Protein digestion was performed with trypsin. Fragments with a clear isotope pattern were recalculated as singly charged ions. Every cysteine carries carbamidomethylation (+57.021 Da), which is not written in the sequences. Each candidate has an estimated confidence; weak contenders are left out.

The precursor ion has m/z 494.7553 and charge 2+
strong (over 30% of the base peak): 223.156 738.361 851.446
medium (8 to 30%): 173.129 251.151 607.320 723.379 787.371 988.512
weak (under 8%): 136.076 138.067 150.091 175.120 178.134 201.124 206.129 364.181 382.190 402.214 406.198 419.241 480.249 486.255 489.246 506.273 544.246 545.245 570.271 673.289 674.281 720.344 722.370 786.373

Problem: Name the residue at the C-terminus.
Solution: Arginine (R)

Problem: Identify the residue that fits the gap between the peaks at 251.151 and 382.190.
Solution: Spacing 131.039 -> methionine (M), residue mass 131.040.

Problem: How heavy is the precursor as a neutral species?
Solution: (m/z − 1.00728) × 2 = 987.496 Da.

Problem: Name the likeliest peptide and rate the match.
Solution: {"HIMTSPFR": "99%"}

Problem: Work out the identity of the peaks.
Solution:
- y1, 175.120
- y3, 419.241
- y4, 506.273
- y5, 607.320
- y6, 738.361
- y7, 851.446
- b2, 251.151
- b3, 382.190
- b5, 570.271
- y3-NH3, 402.214
- y4-NH3, 489.246
- y6-H2O, 720.344
- b3-H2O, 364.181
- a2, 223.156

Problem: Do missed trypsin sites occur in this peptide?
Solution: None were missed.

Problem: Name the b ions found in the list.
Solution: b2, b3 and b5.

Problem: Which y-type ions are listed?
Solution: y1, y3, y4, y5, y6 and y7.

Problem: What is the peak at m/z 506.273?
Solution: Peak at m/z 506.273, assigned y4: the last 4 residues (SPFR), charge 1+.